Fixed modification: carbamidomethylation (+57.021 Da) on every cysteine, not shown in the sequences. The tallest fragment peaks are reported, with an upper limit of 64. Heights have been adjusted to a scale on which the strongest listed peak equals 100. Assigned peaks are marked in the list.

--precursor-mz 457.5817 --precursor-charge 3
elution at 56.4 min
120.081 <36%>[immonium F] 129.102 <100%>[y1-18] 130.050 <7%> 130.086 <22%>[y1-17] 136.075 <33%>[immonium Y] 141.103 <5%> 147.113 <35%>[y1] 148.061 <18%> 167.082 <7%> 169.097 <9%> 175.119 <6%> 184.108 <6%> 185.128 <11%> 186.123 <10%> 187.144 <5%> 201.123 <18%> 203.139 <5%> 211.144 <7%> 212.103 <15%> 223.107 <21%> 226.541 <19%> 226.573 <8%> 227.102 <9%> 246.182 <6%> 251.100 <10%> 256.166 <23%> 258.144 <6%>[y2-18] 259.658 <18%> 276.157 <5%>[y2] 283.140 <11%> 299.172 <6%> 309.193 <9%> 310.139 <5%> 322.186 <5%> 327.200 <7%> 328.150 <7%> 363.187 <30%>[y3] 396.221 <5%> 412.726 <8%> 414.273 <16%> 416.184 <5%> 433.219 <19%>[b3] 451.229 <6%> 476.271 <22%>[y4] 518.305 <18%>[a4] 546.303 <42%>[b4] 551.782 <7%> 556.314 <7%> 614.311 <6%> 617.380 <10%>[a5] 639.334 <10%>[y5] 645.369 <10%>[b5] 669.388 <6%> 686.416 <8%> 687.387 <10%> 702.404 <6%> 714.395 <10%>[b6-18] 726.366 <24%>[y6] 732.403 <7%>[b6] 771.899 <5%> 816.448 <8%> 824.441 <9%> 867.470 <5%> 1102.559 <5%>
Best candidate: FRELVSYISEK (high)
Mods: none | Monoisotopic mass: 1369.7242 Da | Precursor mass error: -0.7 ppm | Explained intensity: 52% | Protein: ABC transporter ATP-binding protein (CBS1_05540, A0AAE6CDT7) | Taxon: Fervidobacterium changbaicum | Observed mass: 1369.723 Da | Residues the ladder does not order: F1-E3

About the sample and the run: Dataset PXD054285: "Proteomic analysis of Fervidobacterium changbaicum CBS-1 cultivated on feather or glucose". The sample under study is from Fervidobacterium changbaicum. Experimental condition: strain: CBS-1; genome: CP026721. Digestion of the proteins employed trypsin. What were the spectra measured on? Orbitrap Exploris 480.